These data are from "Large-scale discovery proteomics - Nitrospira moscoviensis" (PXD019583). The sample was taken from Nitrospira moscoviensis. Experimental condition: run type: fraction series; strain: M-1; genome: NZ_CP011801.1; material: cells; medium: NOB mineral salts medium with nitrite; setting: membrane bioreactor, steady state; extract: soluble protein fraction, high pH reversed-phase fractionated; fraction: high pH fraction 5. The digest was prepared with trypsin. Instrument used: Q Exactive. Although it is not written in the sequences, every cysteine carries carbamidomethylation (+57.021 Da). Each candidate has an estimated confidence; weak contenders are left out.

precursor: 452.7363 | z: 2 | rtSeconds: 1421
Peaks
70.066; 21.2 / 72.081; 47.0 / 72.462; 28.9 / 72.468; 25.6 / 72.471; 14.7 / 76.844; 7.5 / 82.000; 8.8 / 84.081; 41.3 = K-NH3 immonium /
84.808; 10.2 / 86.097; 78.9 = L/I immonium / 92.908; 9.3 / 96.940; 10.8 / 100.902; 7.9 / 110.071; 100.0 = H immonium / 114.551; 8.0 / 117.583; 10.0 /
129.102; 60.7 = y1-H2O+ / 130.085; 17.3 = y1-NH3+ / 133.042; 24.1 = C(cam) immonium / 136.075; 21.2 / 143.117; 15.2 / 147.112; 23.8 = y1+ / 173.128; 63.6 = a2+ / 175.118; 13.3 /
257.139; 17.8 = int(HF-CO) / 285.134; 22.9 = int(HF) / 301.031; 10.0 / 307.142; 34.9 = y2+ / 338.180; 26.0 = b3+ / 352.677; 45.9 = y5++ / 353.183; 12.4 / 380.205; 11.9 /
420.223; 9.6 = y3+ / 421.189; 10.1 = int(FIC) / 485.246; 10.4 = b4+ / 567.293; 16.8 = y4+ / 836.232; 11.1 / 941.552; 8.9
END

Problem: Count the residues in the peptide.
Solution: Residues: 7.

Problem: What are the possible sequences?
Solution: SLHFICK
Est. probability: 99%
Not ruled out: none in contention

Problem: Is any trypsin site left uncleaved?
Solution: None.

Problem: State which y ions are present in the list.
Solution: y1, y2, y3, y4 and y5.